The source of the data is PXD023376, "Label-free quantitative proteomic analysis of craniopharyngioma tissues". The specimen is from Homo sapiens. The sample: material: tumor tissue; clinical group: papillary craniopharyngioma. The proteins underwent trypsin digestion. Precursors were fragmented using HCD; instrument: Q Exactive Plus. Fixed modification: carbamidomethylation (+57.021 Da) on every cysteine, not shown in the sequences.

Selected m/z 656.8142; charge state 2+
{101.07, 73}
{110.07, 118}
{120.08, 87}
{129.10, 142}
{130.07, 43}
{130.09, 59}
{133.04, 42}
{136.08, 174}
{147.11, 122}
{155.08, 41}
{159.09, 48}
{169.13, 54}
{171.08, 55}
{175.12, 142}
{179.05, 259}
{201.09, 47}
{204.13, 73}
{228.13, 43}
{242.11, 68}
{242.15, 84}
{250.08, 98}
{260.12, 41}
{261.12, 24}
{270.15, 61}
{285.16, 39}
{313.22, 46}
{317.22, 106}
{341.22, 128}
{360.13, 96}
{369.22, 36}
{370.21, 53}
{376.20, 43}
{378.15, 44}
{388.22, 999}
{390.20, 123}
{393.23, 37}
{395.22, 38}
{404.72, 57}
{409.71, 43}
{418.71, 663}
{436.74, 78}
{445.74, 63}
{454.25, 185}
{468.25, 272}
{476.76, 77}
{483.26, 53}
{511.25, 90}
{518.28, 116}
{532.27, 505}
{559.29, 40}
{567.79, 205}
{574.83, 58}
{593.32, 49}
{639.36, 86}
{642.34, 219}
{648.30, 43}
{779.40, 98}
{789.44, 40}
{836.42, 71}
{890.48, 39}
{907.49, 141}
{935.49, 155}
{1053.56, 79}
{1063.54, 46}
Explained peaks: y1 +C 179.05 | y2 +A 250.08 | y3 +Q 378.15 | b5 642.34 | b6 +H 779.40 | b6²⁺ 390.20 | b7 +G 836.42 | b7²⁺ 418.71 | b8 +V 935.49 | b8²⁺ 468.25 | b9 +Q 1063.54 | b9²⁺ 532.27 | b10²⁺ +A 567.79 | y3-H2O 360.13 | b7-H2O²⁺ 409.71 | a8 907.49 | precursor-NH3²⁺ 648.30 | int VQ 228.13 | int GVQ 285.16 | immonium Q 101.07 | immonium H 110.07 | immonium C(cam) 133.04 | immonium W 159.09
Top hit: RLWADHGVQAC
Certainty: 99%
Precursor mass error: -0.3 ppm
Intensity explained: 47%
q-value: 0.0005
Protein match: Guanine nucleotide-binding protein G(i) subunit alpha-2 (GNAI2, P04899)
Location: 130-140
Protein's organism: Homo sapiens
Specificity: one end was not made by the enzyme
Order not fixed by the main ion series: R1-D5